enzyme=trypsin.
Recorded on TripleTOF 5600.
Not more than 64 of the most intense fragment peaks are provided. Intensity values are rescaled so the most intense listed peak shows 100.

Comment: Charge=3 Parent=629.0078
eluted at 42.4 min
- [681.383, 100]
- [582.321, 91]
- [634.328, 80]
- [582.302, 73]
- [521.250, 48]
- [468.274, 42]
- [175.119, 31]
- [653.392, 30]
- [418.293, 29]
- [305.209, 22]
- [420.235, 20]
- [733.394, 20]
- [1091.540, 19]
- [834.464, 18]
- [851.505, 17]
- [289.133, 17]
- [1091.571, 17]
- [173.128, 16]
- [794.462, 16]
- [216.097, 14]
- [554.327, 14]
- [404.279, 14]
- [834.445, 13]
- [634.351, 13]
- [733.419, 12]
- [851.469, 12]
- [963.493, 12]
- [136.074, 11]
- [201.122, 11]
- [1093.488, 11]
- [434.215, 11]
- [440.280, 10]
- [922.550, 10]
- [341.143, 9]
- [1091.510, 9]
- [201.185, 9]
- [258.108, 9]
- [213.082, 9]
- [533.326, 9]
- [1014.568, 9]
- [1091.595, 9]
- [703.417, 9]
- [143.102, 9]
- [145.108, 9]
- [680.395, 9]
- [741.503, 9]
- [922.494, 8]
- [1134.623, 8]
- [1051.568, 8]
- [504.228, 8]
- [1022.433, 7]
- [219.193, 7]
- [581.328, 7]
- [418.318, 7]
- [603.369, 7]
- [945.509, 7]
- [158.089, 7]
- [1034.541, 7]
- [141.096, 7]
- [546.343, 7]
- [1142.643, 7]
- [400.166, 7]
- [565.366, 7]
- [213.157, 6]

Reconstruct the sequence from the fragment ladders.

The 3+ precursor ion, m/z 629.0078, has neutral mass 1884.002 Da.

Here is the y series, read from the C-terminus and starting from water plus a proton (19.018):
y1 175.119: +156.101 = R
y3 434.215: +259.096 = possibly C(+57.02) + V, or M + Q (order not shown)
y4 521.250: +87.035 = S
y5 634.328: +113.078 = L/I
y6 733.394: +99.066 = V
y7 834.445: +101.051 = T
y8 963.493: +129.048 = E
y9 1034.541: +71.048 = A
How far from the last y ion to MH+? 850.47 = an open gap

b ladder (N-terminus first), start = proton (1.007):
b1 468.274: +467.267 = Y with the terminal +304.21
b2 582.321: +114.047 = N
b3 681.383: +99.062 = V
b4 794.462: +113.079 = L/I
b? 1051.568: +257.106 = possibly A + W, or E + Q (order not shown)

The complement of y 1034.541 lies 57.01 from b 794.462: G

Putting the steps together: (+304.21)-YNVLGAETVLS(259.096 Da)R. This is not a full sequence. L = Leu or Ile.

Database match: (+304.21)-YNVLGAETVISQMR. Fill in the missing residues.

- QM: calculated 259.099, observed 259.096
The whole peptide comes to 1884.008 Da, against 1884.002 measured.

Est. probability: 0.99
Peaks accounted for: [(681.383, "b3"), (582.321, "b2"), (634.328, "y5"), (521.250, "y4"), (468.274, "b1"), (175.119, "y1"), (653.392, "a3"), (305.209, "intact tag"), (733.394, "y6"), (1091.540, "y10"), (834.464, "b5-17"), (851.505, "b5"), (289.133, "y2-17"), (173.128, "int(TV-28)"), (794.462, "b4"), (216.097, "int(SQ)"), (554.327, "a2"), (834.445, "y7"), (963.493, "y8"), (136.074, "imm Y"), (201.122, "int(TV)"), (434.215, "y3"), (440.280, "a1"), (258.108, "int(GAE)"), (1134.623, "b8-18"), (1051.568, "b7"), (504.228, "y4-17"), (1034.541, "y9"), (213.157, "int(VL)")]